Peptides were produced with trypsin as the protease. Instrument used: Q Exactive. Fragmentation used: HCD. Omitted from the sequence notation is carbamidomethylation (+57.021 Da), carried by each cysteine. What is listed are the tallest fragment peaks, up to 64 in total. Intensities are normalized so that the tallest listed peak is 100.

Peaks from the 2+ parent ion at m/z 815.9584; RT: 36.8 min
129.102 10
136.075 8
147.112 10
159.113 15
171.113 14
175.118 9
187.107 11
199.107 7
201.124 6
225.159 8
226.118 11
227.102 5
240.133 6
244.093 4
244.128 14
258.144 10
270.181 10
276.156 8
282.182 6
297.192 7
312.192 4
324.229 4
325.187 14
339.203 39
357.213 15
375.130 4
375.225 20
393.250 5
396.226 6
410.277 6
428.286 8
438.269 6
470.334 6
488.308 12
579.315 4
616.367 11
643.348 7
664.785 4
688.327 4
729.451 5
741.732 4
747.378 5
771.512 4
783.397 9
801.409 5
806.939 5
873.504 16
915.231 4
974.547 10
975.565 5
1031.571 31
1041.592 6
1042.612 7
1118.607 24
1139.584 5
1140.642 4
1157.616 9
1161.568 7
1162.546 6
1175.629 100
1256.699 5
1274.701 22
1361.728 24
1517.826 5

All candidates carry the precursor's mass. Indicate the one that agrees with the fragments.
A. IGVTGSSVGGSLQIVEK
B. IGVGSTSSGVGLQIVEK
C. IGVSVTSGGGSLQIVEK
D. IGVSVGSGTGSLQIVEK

Option D: IGVSVGSGTGSLQIVEK. Ion types: b and y; matched: 12 for A, 11 for B, 15 for C and 17 for D.

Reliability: 99%
Annotated peaks: 129.102 (y1-H2O), 147.112 (y1), 159.113 (internal VS-CO), 171.113 (b2), 187.107 (internal VS), 201.124 (internal SL), 226.118 (internal GVS-H2O), 244.128 (internal GVS), 258.144 (y2-H2O), 270.181 (b3), 276.156 (y2), 339.203 (b4-H2O), 357.213 (b4), 375.225 (y3), 438.269 (b5-H2O), 488.308 (y4), 579.315 (y12-H2O++), 616.367 (y5), 729.451 (y6), 873.504 (y8), 974.547 (y9), 1031.571 (y10), 1118.607 (y11), 1157.616 (y12-H2O), 1175.629 (y12), 1274.701 (y13), 1361.728 (y14), 1517.826 (y16)